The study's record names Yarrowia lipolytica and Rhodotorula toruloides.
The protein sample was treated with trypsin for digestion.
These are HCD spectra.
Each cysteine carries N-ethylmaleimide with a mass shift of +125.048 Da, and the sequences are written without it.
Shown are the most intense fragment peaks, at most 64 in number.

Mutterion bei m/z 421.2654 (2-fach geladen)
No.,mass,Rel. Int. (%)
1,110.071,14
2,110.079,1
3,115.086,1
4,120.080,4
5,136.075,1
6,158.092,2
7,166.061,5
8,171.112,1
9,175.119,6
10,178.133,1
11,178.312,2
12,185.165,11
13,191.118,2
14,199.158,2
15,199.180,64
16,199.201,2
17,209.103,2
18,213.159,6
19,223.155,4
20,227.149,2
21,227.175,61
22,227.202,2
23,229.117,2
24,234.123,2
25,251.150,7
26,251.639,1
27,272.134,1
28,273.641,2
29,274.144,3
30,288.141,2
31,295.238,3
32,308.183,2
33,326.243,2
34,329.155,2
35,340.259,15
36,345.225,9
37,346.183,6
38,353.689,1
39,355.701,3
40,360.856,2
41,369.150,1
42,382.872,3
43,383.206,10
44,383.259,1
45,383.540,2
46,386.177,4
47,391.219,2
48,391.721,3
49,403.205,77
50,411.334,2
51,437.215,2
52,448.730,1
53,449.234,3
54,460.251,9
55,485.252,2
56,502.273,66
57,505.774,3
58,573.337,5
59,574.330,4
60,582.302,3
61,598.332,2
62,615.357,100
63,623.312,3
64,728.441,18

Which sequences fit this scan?
1. ILLVGGGGR (almost certain)

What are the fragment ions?
y1-NH3 = 158.09, y1 = 175.12, LV-CO internal = 185.17, a2 = 199.18, LV internal = 213.16, b2 = 227.18, y6++ = 251.64, y3-NH3 = 272.13, y7++ = 308.18, LLV internal = 326.24, y4-NH3 = 329.16, b3 = 340.26, y4 = 346.18, y5-NH3 = 386.18, y5 = 403.21, y6 = 502.27, y7-NH3 = 598.33, y7 = 615.36, y8 = 728.44